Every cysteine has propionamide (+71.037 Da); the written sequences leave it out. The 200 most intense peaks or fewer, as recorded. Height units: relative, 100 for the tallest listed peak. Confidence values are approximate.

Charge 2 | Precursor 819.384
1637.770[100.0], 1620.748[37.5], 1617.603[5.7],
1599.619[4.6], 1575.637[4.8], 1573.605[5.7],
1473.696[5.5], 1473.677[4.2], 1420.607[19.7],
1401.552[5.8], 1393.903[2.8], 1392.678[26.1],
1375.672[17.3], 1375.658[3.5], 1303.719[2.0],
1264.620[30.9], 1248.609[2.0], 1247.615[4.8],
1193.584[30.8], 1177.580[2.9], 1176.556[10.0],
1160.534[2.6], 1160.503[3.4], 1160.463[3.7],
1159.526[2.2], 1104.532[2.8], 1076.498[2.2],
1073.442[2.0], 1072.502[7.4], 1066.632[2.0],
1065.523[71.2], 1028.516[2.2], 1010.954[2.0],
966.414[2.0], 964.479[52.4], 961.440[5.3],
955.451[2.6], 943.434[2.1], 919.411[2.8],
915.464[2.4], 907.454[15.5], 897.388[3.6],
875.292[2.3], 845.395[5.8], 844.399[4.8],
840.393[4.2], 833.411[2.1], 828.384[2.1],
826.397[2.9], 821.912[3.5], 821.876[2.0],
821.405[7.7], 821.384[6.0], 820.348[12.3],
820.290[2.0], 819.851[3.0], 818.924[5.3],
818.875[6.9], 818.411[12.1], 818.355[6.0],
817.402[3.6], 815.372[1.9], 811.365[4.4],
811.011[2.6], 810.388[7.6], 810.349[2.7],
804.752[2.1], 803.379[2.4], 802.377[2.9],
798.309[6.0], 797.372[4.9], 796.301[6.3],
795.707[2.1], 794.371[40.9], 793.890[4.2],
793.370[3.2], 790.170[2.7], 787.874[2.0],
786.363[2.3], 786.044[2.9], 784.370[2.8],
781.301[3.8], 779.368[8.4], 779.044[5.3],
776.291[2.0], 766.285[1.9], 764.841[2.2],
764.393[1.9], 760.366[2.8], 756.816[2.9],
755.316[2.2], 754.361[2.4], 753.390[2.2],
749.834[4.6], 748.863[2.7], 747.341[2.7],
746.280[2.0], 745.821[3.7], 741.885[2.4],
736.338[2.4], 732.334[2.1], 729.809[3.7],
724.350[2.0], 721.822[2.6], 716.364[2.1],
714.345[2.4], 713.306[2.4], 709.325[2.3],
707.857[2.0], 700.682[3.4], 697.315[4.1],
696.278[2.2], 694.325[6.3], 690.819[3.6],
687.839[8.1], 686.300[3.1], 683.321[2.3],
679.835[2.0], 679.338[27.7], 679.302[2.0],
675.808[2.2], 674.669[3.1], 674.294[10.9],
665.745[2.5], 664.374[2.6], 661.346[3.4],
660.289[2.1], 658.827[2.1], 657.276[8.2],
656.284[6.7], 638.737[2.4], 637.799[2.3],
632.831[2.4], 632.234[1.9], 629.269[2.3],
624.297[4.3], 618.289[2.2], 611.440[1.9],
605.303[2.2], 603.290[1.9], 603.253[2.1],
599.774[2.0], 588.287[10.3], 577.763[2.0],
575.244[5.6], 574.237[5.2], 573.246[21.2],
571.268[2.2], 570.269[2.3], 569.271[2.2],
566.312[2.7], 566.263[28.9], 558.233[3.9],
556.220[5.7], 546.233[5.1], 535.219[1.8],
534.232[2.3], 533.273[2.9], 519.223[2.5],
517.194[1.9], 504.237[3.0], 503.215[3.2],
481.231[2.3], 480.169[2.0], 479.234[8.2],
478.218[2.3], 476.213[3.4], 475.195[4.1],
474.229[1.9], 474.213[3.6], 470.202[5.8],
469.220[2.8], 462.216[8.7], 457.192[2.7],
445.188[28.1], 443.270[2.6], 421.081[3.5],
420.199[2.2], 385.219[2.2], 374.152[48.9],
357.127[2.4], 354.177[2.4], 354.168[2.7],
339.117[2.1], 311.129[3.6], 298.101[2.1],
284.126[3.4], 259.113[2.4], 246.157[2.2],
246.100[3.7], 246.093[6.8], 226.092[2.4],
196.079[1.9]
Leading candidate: CAQAQTGIDLSGCTK (0.99)
Mods: only the fixed ones
Chemical formula: C65H112N20O25S2
Share of listed intensity explained: 53%
Protein's organism: Homo sapiens
Measured neutral mass: 1636.753 Da
Stretches of unproven order: C1-A2, G12-K15
Annotated peaks: 246.093 is b_2; 357.127 is b_3-NH3; 374.152 is b_3; 445.188 is b_4; 474.229 is y_9-NH3 2+; 479.234 is y_4; 533.273 is y_10 2+; 556.220 is b_5-NH3; 566.263 is y_5; 573.246 is b_5; 588.287 is y_11-H2O 2+; 624.297 is y_12-NH3 2+; 656.284 is b_6-H2O; 657.276 is b_6-NH3; 661.346 is y_6-H2O; 674.294 is b_6; 679.338 is y_6; 687.839 is y_13-H2O 2+; 713.306 is b_7-H2O; 794.371 is y_7; 810.388 is prec-H2O 2+; 826.397 is b_8-H2O; 844.399 is b_8; 907.454 is y_8; 964.479 is y_9; 1065.523 is y_10; 1072.502 is b_10; 1159.526 is b_11; 1160.534 is b_11 iso1; 1176.556 is y_11-NH3; 1193.584 is y_11; 1247.615 is y_12-NH3; 1248.609 is y_12-NH3 iso1; 1264.620 is y_12; 1375.658 is y_13-NH3; 1392.678 is y_13; 1637.770 is prec

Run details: The sample derives from Homo sapiens. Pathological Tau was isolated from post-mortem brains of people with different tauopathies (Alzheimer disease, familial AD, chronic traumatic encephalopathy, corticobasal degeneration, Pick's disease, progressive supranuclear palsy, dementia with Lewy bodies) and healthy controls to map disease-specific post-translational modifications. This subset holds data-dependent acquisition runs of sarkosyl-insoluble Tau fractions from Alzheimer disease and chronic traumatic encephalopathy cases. Experimental condition: material: cerebral cortex; clinical group: chronic traumatic encephalopathy; extract: sarkosyl-insoluble fraction. Protease: trypsin. Instrument: timsTOF Pro.